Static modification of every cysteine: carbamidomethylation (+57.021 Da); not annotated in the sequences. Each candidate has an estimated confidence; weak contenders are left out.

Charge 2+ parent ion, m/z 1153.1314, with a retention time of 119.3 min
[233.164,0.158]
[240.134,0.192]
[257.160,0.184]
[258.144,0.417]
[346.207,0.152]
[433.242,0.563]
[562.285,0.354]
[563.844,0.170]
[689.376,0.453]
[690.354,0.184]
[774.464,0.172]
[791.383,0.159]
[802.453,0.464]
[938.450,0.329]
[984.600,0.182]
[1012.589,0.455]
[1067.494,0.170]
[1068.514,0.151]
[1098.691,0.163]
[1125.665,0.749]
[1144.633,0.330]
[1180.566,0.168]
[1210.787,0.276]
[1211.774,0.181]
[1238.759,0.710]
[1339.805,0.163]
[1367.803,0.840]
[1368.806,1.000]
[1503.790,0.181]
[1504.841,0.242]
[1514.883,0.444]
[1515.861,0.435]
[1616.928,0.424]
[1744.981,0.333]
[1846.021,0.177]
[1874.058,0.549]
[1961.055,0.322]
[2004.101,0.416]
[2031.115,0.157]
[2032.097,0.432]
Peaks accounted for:
346.207  y3 +AQK
433.242  y4 +S
562.285  y5 +E
690.354  y6 +Q
791.383  y7 +T
938.450  y8 +F
1067.494  y9 +E
1180.566  y10 +I
1503.790  y13 +PLI
689.376  b6
802.453  b7 +L
1012.589  b9 +PL
1125.665  b10 +I
1238.759  b11 +I
1367.803  b12 +E
1514.883  b13 +F
2031.115  b18
257.160  y2-H2O
258.144  y2-NH3
233.164  a2
984.600  a9
1339.805  a12
1144.633  parent-NH3++
1368.806  b12 isotope
What it could be:
- FISANRLPLIIEFTQESAQK: near certain, 99%
Formula: C105H169N27O31; Calculated mass: 2304.2478 Da; Mass error: +0.2 ppm; Explained intensity: 66%; Protein match: Protein disulfide-isomerase (MEDL_49254, A0A8S3TYR7); Location: 224-243; Taxon: Mytilus edulis

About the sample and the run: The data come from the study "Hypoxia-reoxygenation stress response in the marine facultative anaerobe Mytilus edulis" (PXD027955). The biological source of the sample is Mytilus edulis. The sample: material: digestive gland mitochondria; extract: phosphoprotein enrichment; treatment: hypoxia-reoxygenation (10 min anoxia, 15 min reoxygenation). Digestion enzyme: trypsin. What were the spectra measured on? Q Exactive.